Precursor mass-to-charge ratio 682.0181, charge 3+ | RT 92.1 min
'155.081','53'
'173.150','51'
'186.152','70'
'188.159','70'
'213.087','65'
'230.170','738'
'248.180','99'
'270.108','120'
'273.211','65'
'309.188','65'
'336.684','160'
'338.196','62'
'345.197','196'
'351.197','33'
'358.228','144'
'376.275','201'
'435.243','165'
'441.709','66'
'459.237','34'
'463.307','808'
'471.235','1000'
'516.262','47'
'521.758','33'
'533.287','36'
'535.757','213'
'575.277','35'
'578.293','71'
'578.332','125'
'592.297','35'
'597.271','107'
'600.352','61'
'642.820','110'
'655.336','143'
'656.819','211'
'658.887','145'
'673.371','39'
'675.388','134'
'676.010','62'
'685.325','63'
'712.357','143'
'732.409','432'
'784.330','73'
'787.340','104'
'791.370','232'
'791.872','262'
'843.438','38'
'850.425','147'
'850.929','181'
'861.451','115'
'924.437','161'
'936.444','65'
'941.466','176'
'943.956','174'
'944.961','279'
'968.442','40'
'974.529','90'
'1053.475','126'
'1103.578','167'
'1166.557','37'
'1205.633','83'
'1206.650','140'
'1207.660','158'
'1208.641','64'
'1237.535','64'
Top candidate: (tmt)-DGGGRGPDELEGPDSK(tmt)
Match probability: 0.99
Molecular formula: C79[13C]8H140N22[15N]2O32
Calculated monoisotopic mass: 2043.0275 Da
Error: +2.5 ppm
Intensity explained: 71%
Bond coverage: 12 of 15
Ions assigned:
int GP: 155.081
int PD: 213.087
cleaved tag: 230.170
int GPD: 270.108
b5^2: 336.684
y4^2: 338.196
b1: 345.197
y1: 376.275
b3: 459.237
y2: 463.307
b8^2: 471.235
b4: 516.262
b9^2: 535.757
y3: 578.332
b10^2: 592.297
b5-NH3: 655.336
b11^2: 656.819
y4: 675.388
parent-H2O^3: 676.010
b12^2: 685.325
b6-NH3: 712.357
y5: 732.409
b14^2: 791.370
b14^2 iso1: 791.872
y6-H2O: 843.438
y15^2: 850.425
y15^2 iso1: 850.929
y6: 861.451
b8-NH3: 924.437
b8: 941.466
y7: 974.529
b9-NH3: 1053.475
y8: 1103.578
b10-NH3: 1166.557

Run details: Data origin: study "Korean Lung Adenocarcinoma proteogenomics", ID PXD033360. The sample was prepared from Homo sapiens. The sample: material: lung tissue; clinical group: never-smoker lung adenocarcinoma without EGFR or ALK alteration; extract: tryptic peptides, high-pH reversed-phase fraction, global proteome; fraction: 3. The protease used was trypsin. Data were collected with HCD fragmentation on Q Exactive.